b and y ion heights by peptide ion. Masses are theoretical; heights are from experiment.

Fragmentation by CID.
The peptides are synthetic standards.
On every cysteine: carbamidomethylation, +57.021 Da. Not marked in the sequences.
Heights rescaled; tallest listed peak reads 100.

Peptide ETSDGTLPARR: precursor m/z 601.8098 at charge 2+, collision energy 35
175.119 2 y1
231.098 1 b2
306.701 1 y5 2+
318.130 1 b3
331.220 1 y2
357.224 1 y6 2+
385.735 100 y7 2+
402.257 1 y3
433.157 1 b4
443.249 1 y8 2+
486.765 2 y9 2+
490.178 1 b5
499.310 7 y4
537.289 23 y10 2+
591.226 1 b6
612.394 1 y5
704.310 1 b7
713.442 1 y6
770.463 1 y7
801.362 1 b8
885.490 1 y8
972.522 1 y9
1028.501 3 b10

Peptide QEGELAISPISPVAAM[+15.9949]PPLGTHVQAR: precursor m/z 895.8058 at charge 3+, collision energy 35
258.108 1 b2
305.675 1 y5 2+
315.130 1 b3
356.198 1 y6 2+
374.215 2 y3
444.173 2 b4
473.283 1 y4
538.304 28 y10 2+
557.257 3 b5
610.342 3 y5
628.294 5 b6
647.340 2 y12 2+
682.859 4 y13 2+
711.390 1 y6
732.393 2 y14 2+
741.378 13 b7
768.411 3 y7
780.919 10 y15 2+
824.435 12 y16 2+
828.410 7 b8
880.977 1 y17 2+
881.495 3 y8
925.463 1 b9
929.504 52 y18 2+
973.020 100 y19 2+
978.548 3 y9
1029.562 49 y20 2+
1038.547 2 b10
1065.080 34 y21 2+
1075.601 26 y10
1121.622 12 y22 2+
1125.579 2 b11
1156.601 1 b23 2+
1186.144 1 y23 2+
1214.655 10 y24 2+
1220.631 1 b24 2+
1222.631 3 b12
1222.636 3 y11
1293.673 1 y12
1321.700 1 b13
1364.710 1 y13
1392.737 1 b14
1463.774 1 b15
1463.779 1 y14
1560.832 1 y15
1610.809 2 b16
1647.864 1 y16
1760.948 1 y17

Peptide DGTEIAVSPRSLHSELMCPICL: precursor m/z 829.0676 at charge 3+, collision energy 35
274.103 4 b3
292.133 9 y2
403.146 2 b4
502.269 13 y4
516.230 4 b5
557.280 1 b11 2+
587.267 5 b6
613.822 1 b12 2+
630.283 1 y10 2+
662.300 11 y5
682.352 3 b13 2+
686.336 7 b7
686.825 7 y11 2+
725.868 1 b14 2+
730.341 1 y12 2+
773.368 4 b8
790.389 7 b15 2+
793.341 5 y6
808.391 5 y13 2+
846.931 3 b16 2+
856.918 4 y14 2+
870.420 1 b9
900.434 19 y15 2+
912.451 23 b17 2+
949.968 14 y16 2+
985.486 21 y17 2+
992.467 64 b18 2+
1026.521 1 b10
1035.467 1 y8
1042.028 12 y18 2+
1097.535 100 b20 2+
1106.550 6 y19 2+
1113.553 3 b11
1122.499 1 y9
1177.551 9 b21 2+
1185.584 2 y21 2+
1226.638 1 b12
1259.558 1 y10
1372.642 1 y11
1459.674 1 y12
1692.855 1 b16
1823.896 1 b17

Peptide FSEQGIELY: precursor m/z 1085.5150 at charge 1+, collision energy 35
364.150 3 b3
424.208 1 y3
492.209 6 b4
537.292 1 y4
549.230 4 b5
594.313 2 y5
662.314 30 b6
722.372 16 y6
791.357 46 b7
851.415 9 y7
904.441 100 b8
938.447 1 y8

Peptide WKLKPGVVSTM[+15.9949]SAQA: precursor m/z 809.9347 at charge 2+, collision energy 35
289.151 1 y3
315.182 14 b2
376.183 2 y4
405.255 1 b7 2+
428.266 24 b3
498.305 1 b9 2+
523.218 5 y5
548.829 1 b10 2+
556.361 23 b4
596.306 1 y12 2+
622.347 7 b11 2+
624.266 6 y6
653.413 2 b5
665.863 7 b12 2+
701.382 26 b13 2+
710.435 11 b6
711.298 10 y7
716.895 6 y14 2+
765.411 100 b14 2+
908.572 35 b8
909.435 9 y9
966.456 1 y10
995.604 8 b9
1063.509 71 y11
1096.651 6 b10
1191.604 15 y12
1243.687 9 b11
1304.688 14 y13
1330.719 3 b12
1401.756 16 b13
1432.783 1 y14
1529.814 1 b14

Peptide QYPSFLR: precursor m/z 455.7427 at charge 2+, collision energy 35
175.119 5 y1
261.655 1 y4 2+
288.203 16 y2
292.129 19 b2
310.182 100 y5 2+
389.182 1 b3
391.713 5 y6 2+
435.271 6 y3
522.303 9 y4
619.356 50 y5
623.282 1 b5
736.366 1 b6
782.420 1 y6

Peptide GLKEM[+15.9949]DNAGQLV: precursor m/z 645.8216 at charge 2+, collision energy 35
231.170 15 y2
299.208 8 b3
359.229 2 y3
416.250 4 y4
428.250 5 b4
438.200 1 b8 2+
466.711 3 b9 2+
487.287 5 y5
530.740 24 b10 2+
560.769 9 y10 2+
575.286 13 b5
587.282 100 b11 2+
601.330 6 y6
617.311 2 y11 2+
690.313 9 b6
716.357 6 y7
804.356 9 b7
863.393 3 y8
875.393 19 b8
932.414 7 b9
992.435 12 y9
1060.473 48 b10
1120.530 3 y10
1173.557 1 b11

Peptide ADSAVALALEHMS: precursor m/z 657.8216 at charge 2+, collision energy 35
187.071 1 b2
237.090 7 y2
274.103 1 b3
344.160 1 y6 2+
345.140 4 b4
374.149 15 y3
436.221 1 y8 2+
444.209 14 b5
503.192 23 y4
515.246 12 b6
521.273 1 y10 2+
539.780 100 b11 2+
564.790 3 y11 2+
605.300 26 b12 2+
616.276 46 y5
622.303 1 y12 2+
628.330 26 b7
687.313 41 y6
699.367 33 b8
800.397 27 y7
812.451 23 b9
871.434 43 y8
941.494 17 b10
970.503 12 y9
1041.540 2 y10
1078.553 51 b11
1128.572 2 y11
1209.593 2 b12
1243.599 1 y12

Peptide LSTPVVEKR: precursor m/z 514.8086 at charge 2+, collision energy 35
175.119 26 y1
201.123 5 b2
266.166 9 y4 2+
302.171 1 b3
303.214 40 y2
315.700 3 y5 2+
364.227 86 y6 2+
399.224 7 b4
414.751 99 y7 2+
432.257 13 y3
458.267 26 y8 2+
498.292 22 b5
531.325 15 y4
597.361 4 b6
630.393 9 y5
726.403 7 b7
727.446 100 y6
828.494 11 y7
854.498 8 b8
915.526 3 y8

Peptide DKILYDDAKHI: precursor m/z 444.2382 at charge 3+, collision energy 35
132.102 3 y1
135.084 1 y2 2+
179.110 1 b3 2+
199.132 8 y3 2+
234.650 56 y4 2+
235.652 1 b4 2+
244.129 15 b2
269.161 12 y2
292.164 35 y5 2+
317.184 1 b5 2+
349.677 7 y6 2+
357.213 17 b3
374.697 2 b6 2+
397.256 5 y3
431.209 27 y7 2+
468.293 6 y4
470.297 18 b4
487.751 64 y8 2+
544.293 100 y9 2+
583.320 15 y5
600.306 18 b10 2+
608.340 1 y10 2+
633.361 5 b5
698.347 16 y6
748.388 12 b6
861.410 16 y7
863.415 13 b7
934.452 1 b8
974.494 2 y8
1062.547 3 b9
1215.673 1 y10

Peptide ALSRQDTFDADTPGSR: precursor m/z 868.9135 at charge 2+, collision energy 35
262.151 1 y2
272.160 1 b3
319.172 1 y3
416.225 7 y4
428.262 3 b4
483.220 1 y9 2+
517.273 82 y5
553.267 1 b10 2+
556.320 1 b5
591.257 7 y11 2+
632.300 2 y6
655.286 68 y12 2+
661.305 1 b12 2+
671.347 28 b6
703.337 44 y7
733.337 2 y13 2+
738.342 1 b14 2+
772.395 8 b7
776.853 3 y14 2+
818.364 2 y8
833.395 9 y15 2+
919.463 2 b8
965.432 2 y9
1034.490 60 b9
1066.480 26 y10
1105.527 3 b10
1181.507 36 y11
1220.554 100 b11
1309.566 3 y12
1321.602 7 b12
1418.655 1 b13
1475.676 1 b14
1562.708 1 b15

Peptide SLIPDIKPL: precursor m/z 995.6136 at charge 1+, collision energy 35
314.207 4 b3
357.250 21 y3
411.260 6 b4
470.334 19 y4
526.287 37 b5
585.361 1 y5
639.371 100 b6
682.413 89 y6
767.466 11 b7
795.497 8 y7
864.519 15 b8
908.582 1 y8

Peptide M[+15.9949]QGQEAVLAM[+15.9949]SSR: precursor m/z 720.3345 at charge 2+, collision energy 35
262.151 3 y2
276.101 10 b2
333.123 4 b3
340.673 1 y6 2+
349.183 12 y3
390.208 1 y7 2+
425.726 1 y8 2+
461.181 10 b4
490.247 1 y9 2+
496.218 27 y4
554.277 1 y10 2+
567.255 61 y5
582.788 1 y11 2+
590.224 14 b5
646.817 1 y12 2+
661.261 9 b6
680.340 100 y6
760.329 25 b7
779.408 36 y7
850.445 39 y8
873.413 20 b8
944.451 11 b9
979.488 29 y9
1091.486 8 b10
1107.546 9 y10
1164.568 31 y11
1178.518 2 b11
1265.550 1 b12
1292.626 1 y12